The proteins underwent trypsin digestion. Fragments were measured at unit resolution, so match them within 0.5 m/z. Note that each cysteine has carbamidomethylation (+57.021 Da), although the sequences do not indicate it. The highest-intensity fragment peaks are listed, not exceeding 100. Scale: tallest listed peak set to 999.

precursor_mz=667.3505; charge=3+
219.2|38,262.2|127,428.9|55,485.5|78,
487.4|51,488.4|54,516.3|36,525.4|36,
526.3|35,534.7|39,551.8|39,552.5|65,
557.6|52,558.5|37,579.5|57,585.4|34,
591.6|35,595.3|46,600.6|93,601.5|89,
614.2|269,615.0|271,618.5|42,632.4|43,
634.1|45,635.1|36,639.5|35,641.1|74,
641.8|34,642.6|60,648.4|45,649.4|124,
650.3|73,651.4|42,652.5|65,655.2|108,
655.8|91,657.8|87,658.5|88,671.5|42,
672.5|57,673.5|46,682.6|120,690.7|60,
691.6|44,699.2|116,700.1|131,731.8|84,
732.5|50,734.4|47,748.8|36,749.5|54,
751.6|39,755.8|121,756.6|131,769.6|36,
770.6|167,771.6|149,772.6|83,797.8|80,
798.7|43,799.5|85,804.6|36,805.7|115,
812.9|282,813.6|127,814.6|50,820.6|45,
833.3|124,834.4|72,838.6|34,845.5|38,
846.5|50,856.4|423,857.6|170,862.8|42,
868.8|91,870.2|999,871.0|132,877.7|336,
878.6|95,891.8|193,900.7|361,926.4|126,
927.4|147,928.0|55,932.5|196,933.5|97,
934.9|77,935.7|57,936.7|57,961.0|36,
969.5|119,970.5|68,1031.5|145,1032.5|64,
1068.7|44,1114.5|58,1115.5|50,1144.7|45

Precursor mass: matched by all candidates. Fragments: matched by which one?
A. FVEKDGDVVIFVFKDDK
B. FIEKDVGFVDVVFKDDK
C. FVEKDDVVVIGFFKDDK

Candidate C.

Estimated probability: 99%
Peak labels:
* 219.2 = a2
* 262.2 = y2
* 516.3 = b9++
* 634.1 = y11++
* 734.4 = b6
* 799.5 = y6
* 812.9 = y14++ or b14++
* 833.3 = b7
* 834.4 = b7 iso1
* 856.4 = y7
* 857.6 = y7 iso1
* 870.2 = b15++
* 877.7 = y15++
* 927.4 = b16++ or y16++
* 932.5 = b8
* 933.5 = b8 iso1
* 969.5 = y8
* 970.5 = y8 iso1
* 1031.5 = b9
* 1032.5 = b9 iso1
* 1068.7 = y9
* 1144.7 = b10